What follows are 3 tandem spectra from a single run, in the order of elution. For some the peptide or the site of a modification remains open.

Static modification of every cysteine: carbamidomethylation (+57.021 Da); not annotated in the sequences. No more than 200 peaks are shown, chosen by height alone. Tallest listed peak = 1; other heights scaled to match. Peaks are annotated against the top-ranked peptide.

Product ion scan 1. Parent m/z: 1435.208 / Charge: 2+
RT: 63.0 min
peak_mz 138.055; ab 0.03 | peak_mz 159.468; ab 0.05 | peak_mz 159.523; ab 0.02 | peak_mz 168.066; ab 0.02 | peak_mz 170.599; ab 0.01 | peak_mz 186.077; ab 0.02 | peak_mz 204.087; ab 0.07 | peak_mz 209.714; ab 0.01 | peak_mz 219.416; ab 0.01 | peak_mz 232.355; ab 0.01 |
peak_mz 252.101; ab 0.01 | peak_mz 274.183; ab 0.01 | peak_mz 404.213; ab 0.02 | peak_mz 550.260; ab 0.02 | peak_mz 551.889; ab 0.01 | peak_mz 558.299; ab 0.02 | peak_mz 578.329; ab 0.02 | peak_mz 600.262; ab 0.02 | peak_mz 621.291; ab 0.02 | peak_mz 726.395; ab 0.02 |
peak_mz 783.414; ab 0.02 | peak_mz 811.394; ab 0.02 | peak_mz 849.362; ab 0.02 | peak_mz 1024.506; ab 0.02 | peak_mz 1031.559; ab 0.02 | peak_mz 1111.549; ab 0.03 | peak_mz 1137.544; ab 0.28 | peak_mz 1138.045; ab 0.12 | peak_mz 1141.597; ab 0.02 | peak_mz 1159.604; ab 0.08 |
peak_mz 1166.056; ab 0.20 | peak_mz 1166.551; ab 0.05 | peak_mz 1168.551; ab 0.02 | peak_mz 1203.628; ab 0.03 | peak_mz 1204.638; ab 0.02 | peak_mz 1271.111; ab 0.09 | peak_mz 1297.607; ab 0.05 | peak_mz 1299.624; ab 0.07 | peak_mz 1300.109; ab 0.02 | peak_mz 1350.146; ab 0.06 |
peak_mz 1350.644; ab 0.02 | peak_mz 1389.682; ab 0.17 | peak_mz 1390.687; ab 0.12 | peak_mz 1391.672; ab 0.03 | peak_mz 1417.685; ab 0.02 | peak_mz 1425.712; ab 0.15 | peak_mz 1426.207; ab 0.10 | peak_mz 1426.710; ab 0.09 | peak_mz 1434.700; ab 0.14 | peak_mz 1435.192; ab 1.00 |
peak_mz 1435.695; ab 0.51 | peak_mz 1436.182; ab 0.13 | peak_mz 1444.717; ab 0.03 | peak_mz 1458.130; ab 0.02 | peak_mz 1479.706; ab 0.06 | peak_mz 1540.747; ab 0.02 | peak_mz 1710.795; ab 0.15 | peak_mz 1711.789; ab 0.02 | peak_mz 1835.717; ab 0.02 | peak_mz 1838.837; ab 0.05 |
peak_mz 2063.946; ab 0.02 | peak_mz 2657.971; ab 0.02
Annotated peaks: 558.299 -> y6, 726.395 -> y8 +PA, 783.414 -> y9 +G, 1024.506 -> y12 +GPS, 1111.549 -> y13 +S, 1297.607 -> y15 +GE, 1425.712 -> y16 +K, 1540.747 -> y17 +D, 1710.795 -> y19 +P[+15.9949]G, 1838.837 -> y21 +GA, 2063.946 -> y24 +GPA, 1137.544 -> y26^2 +PP[+15.9949], 1166.056 -> y27^2 +G, 1271.111 -> y29^2 +PI, 1299.624 -> y30^2 +G, 1350.146 -> y31^2 +T, 1031.559 -> b12, 1159.604 -> b14 +GA, 1444.717 -> b17 +P[+15.9949]GD, 578.329 -> b7-18, 1141.597 -> b14-18, 600.262 -> int(P[+15.9949]GDKGE), 1138.045 -> y26^2 iso1, 1166.551 -> y27^2 iso1, 1350.644 -> y31^2 iso1, 1426.710 -> y16 iso1, 1711.789 -> y19 iso1
Leading candidate: GLTGPIGPP[+15.9949]GPAGAP[+15.9949]GDKGESGPSGPAGPTGAR - outside chance

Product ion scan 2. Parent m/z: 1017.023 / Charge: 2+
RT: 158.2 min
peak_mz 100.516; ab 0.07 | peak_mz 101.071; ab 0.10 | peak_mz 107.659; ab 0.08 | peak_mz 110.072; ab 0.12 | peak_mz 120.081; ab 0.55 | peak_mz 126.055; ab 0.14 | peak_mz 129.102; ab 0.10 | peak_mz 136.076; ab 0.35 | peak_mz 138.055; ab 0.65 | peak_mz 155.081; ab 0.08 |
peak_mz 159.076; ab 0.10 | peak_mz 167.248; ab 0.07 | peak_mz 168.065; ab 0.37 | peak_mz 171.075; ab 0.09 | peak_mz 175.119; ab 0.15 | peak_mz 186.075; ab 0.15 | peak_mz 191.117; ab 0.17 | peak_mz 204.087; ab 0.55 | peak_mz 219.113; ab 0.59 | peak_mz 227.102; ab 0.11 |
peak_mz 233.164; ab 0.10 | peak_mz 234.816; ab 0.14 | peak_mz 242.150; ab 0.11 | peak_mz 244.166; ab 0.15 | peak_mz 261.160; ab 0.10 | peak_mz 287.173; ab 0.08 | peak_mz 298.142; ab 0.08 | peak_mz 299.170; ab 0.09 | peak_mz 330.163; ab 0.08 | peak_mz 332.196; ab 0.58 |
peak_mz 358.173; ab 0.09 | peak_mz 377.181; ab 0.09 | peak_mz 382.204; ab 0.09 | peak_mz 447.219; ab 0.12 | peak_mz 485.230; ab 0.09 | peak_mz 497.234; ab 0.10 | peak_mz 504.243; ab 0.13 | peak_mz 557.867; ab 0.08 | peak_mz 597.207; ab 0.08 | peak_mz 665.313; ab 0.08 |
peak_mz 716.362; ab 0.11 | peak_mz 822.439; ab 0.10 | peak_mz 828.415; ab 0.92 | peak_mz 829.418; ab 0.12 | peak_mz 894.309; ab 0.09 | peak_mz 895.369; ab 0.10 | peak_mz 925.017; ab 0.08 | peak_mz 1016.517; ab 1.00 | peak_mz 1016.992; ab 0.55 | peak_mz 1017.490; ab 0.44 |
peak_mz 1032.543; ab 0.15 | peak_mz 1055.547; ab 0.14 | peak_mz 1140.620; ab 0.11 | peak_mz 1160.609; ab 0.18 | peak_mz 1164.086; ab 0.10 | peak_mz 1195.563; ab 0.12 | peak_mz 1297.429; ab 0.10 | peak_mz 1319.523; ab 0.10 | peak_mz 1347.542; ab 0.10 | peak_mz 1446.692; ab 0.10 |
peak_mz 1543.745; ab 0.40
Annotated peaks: 447.219 -> y4, 504.243 -> y5 +G, 828.415 -> y8 +PIN, 1055.547 -> y10 +NL, 219.113 -> b2 +AF, 332.196 -> b3 +L, 716.362 -> b7, 191.117 -> a2, 159.076 -> int(AS), 227.102 -> int(PE), 233.164 -> int(FL-28), 261.160 -> int(FL), 377.181 -> int(YVN), 120.081 -> imm F, 136.076 -> imm Y, 829.418 -> y8 iso1
Leading candidate: AFLASPEYVNLPINGNGKQ[+0.9840] - favoured or AFLASPEYVNLPINGN[+0.9840]GKQ - outside chance
The fragments leave the site open.

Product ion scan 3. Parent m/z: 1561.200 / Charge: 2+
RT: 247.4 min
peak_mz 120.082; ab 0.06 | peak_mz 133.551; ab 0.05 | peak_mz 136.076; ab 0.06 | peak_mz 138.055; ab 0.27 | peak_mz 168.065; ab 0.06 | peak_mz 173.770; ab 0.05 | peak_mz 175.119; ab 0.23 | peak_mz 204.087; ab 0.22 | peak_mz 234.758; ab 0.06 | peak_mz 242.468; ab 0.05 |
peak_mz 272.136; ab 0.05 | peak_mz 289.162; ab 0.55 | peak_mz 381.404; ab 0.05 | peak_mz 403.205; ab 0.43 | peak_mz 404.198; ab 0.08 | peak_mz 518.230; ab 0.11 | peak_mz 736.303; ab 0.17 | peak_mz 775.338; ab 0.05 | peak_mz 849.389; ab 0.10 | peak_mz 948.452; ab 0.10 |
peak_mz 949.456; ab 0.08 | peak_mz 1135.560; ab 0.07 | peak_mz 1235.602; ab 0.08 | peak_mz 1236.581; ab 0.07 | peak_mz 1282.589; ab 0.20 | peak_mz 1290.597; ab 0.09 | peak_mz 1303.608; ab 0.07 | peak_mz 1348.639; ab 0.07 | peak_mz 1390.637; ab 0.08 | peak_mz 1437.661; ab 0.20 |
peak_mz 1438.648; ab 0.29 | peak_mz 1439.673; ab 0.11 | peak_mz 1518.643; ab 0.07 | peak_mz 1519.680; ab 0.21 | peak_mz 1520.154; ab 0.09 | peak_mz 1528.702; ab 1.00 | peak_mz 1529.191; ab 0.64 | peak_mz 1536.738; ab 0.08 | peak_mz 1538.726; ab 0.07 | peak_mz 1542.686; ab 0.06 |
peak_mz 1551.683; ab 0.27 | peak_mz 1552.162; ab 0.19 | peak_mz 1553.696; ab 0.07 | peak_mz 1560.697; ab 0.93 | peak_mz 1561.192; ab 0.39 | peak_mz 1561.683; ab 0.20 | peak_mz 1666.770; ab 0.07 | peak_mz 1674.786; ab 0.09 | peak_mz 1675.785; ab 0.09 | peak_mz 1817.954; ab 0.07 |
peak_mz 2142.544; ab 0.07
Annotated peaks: 175.119 -> y1 +R, 289.162 -> y2 +N, 403.205 -> y3 +N, 518.230 -> y4 +D, 736.303 -> y6 +SM, 849.389 -> y7 +L, 948.452 -> y8 +V, 1235.602 -> y11 +TSV, 1437.661 -> y13 +SD, 1536.738 -> y14 +V, 272.136 -> y2-17, 120.082 -> imm F, 949.456 -> y8 iso1
Leading candidate: MFFDAELSQM[+15.9949]QTHVSDTSVVLSMDNNR as its M+3 isotope - uncertain or M[+15.9949]FFDAELSQMQTHVSDTSVVLSMDNNR as its M+3 isotope - uncertain
The fragments leave the site open.

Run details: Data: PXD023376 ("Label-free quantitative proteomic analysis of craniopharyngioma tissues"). Organism: Homo sapiens. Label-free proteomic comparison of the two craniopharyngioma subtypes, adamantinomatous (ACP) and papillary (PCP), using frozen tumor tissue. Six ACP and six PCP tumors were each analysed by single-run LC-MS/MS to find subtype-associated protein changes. Frozen tumor tissue digested with trypsin; label-free nanoLC-MS/MS on Ultimate 3000 RSLC with EASY-Spray C18 50 cm column coupled to Q Exactive Plus, data-dependent top-15 HCD acquisition. Sample conditions: material: tumor tissue; clinical group: papillary craniopharyngioma. Cleavage enzyme: trypsin. Instrument: Q Exactive Plus (fragmentation by HCD).